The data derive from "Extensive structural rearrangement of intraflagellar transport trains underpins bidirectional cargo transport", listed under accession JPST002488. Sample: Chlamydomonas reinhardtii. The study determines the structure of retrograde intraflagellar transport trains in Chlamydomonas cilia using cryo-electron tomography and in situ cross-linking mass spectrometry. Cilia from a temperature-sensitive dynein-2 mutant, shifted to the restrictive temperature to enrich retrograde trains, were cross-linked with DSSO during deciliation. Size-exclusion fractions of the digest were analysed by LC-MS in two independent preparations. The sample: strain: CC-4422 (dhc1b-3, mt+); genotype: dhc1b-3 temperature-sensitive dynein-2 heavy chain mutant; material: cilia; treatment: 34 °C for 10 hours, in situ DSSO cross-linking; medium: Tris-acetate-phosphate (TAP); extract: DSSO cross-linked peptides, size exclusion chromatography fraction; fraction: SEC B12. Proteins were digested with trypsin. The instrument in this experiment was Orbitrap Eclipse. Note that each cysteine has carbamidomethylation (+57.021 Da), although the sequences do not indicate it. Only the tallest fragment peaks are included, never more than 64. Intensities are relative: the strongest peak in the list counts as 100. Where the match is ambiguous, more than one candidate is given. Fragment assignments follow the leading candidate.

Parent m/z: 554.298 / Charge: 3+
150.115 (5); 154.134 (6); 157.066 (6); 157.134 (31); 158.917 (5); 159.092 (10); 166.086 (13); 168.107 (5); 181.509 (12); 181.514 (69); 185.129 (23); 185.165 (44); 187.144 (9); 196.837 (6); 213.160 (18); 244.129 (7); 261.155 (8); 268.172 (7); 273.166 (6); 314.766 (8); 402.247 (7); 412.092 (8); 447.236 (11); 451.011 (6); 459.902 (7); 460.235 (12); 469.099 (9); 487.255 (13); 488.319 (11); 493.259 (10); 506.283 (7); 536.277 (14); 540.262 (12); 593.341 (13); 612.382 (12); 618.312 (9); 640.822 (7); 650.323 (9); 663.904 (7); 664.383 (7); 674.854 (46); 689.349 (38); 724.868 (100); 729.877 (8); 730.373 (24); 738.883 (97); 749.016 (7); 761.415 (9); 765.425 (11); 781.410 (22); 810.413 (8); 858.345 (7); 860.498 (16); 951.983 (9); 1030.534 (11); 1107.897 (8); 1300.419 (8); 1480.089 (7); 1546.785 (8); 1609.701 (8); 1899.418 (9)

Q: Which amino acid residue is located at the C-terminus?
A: Lysine, symbol K.

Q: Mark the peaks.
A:
  157.134 a2
  159.092 imm. W
  185.129 b2
  244.129 y2-NH3
  261.155 y2
  447.236 y3
  540.262 y9^2+
  618.312 y10^2+
  674.854 y11^2+
  729.877 y12-H2O^2+
  730.373 y12-NH3^2+
  738.883 y12^2+
  810.413 y6

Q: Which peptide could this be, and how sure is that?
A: ALQLRPGDYSLWNK
Confidence: near certain, 99%
Other possibilities: nothing close

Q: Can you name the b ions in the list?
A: b2.

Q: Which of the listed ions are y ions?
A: y2, y3, y6, y9, y10, y11 and y12.

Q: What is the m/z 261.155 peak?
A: The peak at m/z 261.155 belongs to y2, i.e. the last 2 residues (NK), charge 1+.